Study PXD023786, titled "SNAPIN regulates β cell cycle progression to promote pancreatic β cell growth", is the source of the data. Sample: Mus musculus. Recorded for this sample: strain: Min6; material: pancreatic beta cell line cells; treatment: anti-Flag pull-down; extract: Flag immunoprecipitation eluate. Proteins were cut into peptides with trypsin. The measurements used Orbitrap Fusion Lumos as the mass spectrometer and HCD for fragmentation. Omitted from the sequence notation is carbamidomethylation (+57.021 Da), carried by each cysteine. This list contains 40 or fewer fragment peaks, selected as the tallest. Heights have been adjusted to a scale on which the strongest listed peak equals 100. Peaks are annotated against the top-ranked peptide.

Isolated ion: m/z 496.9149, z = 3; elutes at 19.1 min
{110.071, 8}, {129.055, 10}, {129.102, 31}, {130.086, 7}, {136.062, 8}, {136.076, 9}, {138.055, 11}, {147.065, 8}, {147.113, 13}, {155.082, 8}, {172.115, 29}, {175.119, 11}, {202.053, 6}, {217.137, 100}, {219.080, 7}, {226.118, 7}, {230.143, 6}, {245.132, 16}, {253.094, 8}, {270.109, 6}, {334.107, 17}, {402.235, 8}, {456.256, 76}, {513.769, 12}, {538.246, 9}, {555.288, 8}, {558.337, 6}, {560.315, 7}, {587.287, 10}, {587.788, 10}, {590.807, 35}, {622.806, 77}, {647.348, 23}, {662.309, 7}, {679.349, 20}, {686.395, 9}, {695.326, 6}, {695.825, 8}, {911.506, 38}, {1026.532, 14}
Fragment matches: 129.10 y1-H2O+, 130.09 y1-NH3+, 147.11 y1+, 217.14 a2+, 219.08 int(AM(ox)), 226.12 int(PQ), 245.13 b2+, 334.11 int(AM(ox)D), 402.24 y4+, 456.26 y8++, 513.77 y9++, 555.29 y10-CH4SO++, 558.34 y5+, 587.29 y10++, 587.79 y10++ M+1, 590.81 y11-CH4SO++, 622.81 y11++, 647.35 y12-CH4SO++, 679.35 y12++, 686.40 y6+, 911.51 y8+, 1026.53 y9+
Leading candidate: MIAM(ox)DPQQRPSAK (secure, 99%)
Modified residues: oxidation on M4 | Elemental formula: C61H105N19O20S2 | Monoisotopic mass: 1487.7225 Da | Share of listed intensity explained: 77% | Bond coverage: 9 of 12 | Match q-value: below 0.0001